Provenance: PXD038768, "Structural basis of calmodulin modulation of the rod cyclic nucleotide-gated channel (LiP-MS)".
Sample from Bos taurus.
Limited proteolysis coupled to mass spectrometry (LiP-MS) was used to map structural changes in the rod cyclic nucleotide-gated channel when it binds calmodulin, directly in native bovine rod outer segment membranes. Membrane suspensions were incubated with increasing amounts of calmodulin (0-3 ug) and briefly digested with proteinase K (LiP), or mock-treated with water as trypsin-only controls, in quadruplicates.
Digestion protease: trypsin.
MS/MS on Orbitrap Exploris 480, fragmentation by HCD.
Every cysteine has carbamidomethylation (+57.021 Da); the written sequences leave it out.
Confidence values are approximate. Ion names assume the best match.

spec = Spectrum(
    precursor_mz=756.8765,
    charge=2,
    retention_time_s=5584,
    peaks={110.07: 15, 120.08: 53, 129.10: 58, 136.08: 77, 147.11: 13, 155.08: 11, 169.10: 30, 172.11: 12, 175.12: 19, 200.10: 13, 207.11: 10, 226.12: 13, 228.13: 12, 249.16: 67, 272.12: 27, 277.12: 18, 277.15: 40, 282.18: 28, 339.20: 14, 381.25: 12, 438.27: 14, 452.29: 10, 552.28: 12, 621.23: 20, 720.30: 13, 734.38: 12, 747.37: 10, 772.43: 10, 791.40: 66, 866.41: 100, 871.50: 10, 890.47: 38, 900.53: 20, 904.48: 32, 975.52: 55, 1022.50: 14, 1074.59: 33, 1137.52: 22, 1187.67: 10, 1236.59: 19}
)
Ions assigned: 147.11 (y1+), 552.28 (y4+), 890.47 (y7+), 200.10 (b2+), 129.10 (y1-H2O+), 172.11 (a2+), 339.20 (internal-PQI), 120.08 (imm. F), 136.08 (imm. Y)
Likeliest peptide: QAFEFPQINYQK
Confidence: 0.90
PTMs: none
Precursor error: -1.6 ppm
Intensity explained: 27%
Cleavages seen: 4 of 11
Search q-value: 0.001
From protein: Retinoid isomerohydrolase (RPE65, Q28175)
Observed mass: 1511.738 Da
Further peaks fit a co-eluting peptide: GVPALVALGASSQSVR, 2+, precursor 756.43. Ions: 175.12 (y1+), 438.27 (b5+), 734.38 (y7+), 791.40 (y8+), 904.48 (y9+), 975.52 (y10+), 1074.59 (y11+), 1187.67 (y12+)